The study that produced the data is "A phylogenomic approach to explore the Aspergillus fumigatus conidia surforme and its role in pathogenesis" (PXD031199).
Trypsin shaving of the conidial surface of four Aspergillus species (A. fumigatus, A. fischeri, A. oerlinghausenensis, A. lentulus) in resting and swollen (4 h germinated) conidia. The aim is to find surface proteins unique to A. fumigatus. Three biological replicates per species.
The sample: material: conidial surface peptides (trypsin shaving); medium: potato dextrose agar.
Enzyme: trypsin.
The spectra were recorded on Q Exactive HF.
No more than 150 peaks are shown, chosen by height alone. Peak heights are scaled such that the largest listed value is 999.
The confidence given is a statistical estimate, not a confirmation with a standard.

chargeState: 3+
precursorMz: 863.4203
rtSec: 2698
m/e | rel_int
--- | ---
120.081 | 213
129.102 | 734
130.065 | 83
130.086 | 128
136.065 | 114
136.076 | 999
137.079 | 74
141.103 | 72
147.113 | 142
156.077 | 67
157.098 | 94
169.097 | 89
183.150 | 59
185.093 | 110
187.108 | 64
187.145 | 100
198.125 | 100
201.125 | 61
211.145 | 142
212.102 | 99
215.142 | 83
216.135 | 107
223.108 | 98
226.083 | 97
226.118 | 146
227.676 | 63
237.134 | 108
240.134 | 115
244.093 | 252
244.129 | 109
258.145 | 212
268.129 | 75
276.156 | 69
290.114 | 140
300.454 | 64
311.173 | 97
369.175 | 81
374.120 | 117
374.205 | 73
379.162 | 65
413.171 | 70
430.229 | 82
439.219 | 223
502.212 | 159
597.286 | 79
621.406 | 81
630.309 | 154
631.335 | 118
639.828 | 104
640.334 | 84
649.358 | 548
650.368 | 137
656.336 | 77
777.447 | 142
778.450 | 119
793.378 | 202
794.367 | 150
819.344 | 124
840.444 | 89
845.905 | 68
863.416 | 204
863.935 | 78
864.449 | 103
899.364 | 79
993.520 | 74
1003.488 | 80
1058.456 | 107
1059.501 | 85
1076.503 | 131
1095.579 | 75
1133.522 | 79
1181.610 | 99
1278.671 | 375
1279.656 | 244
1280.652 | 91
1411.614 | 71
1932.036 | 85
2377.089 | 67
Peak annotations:
ion	m/z
y1 +K	147.11
y2 +E	276.16
y3 +Y	439.22
y5 +PI	649.36
y6 +K	777.45
y8 +TD	993.52
y10 +ST	1181.61
y11 +P	1278.67
y11^2+	639.83
b2 +VS	187.11
b4 +KD	430.23
b7 +EEM	819.34
b10 +LGS	1076.50
y1-H2O	129.10
y1-NH3	130.09
y2-H2O	258.15
y5-H2O	631.34
b2-H2O	169.10
p^3+	863.42
int(DEE)	374.12
int(GSYA)	379.16
int(KDEE)	502.21
int(PSTTDK)	630.31
Y immonium	136.08
Y immonium isotope	137.08
y11^2+ isotope	640.33
y6 isotope	778.45
Call: VSKDEEMLGSYAPSTTDKPIYEK [almost certain, 99%]
Modifications: none
Share of listed intensity explained: 51%
Backbone bonds with an ion: 12 of 22
Neutral mass: 2587.239 Da
Residues the ladder does not order: V1-S2, K3-D4, E5-M7, L8-S10, Y11-A12, S14-T15, T16-D17, P19-I20